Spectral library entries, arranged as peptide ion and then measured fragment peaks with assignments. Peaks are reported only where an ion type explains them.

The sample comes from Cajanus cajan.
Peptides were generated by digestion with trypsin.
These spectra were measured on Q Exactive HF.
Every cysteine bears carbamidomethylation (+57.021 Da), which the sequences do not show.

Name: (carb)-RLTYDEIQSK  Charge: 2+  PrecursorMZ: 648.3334
130.086 , 183 <y1-NH3>
136.076 , 144 <imm. Y>
147.113 , 176 <y1>
200.115 , 59 <b1>
216.134 , 118 <y2-H2O>
234.145 , 431 <y2>
344.192 , 165 <y3-H2O>
345.176 , 247 <y3-NH3>
362.202 , 78 <y3>
577.308 , 88 <b4>
604.330 , 90 <y5>
639.821 , 165 <precursor-NH3++>
675.310 , 178 <b5-NH3>
692.336 , 500 <b5>
793.382 , 100 <a6>
804.352 , 378 <b6-NH3>
821.378 , 1000 <b6>
906.466 , 134 <a7>
917.437 , 138 <b7-NH3>
934.462 , 389 <b7>
1034.528 , 97 <a8>
1045.496 , 167 <b8-NH3>
1062.522 , 176 <b8>
1149.557 , 61 <b9>
Assignment confidence: strong

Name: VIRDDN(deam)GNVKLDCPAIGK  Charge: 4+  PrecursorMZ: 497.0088
130.086 , 247 <y1-NH3>
133.043 , 148 <imm. C(cam)>
141.102 , 343 <int PA-CO>
147.113 , 359 <y1>
169.097 , 424 <int PA>
185.165 , 234 <a2>
186.124 , 396 <y2-H2O>
204.134 , 1000 <y2>
243.158 , 240 <y5++>
276.065 , 130 <int DC>
317.218 , 580 <y3>
388.255 , 333 <y4>
389.149 , 143 <int LDC>
485.308 , 582 <y5>
500.246 , 146 <int IRDD>
502.189 , 149 <int RDDN(deam)>
599.317 , 170 <b5>
670.847 , 194 <b12++>
714.340 , 382 <b6>
760.360 , 150 <y7>
771.362 , 238 <b7>
857.410 , 181 <a8>
873.448 , 234 <y8>
885.406 , 589 <b8>
956.478 , 341 <a9>
967.455 , 122 <b9-NH3>
984.475 , 441 <b9>
Assignment confidence: very strong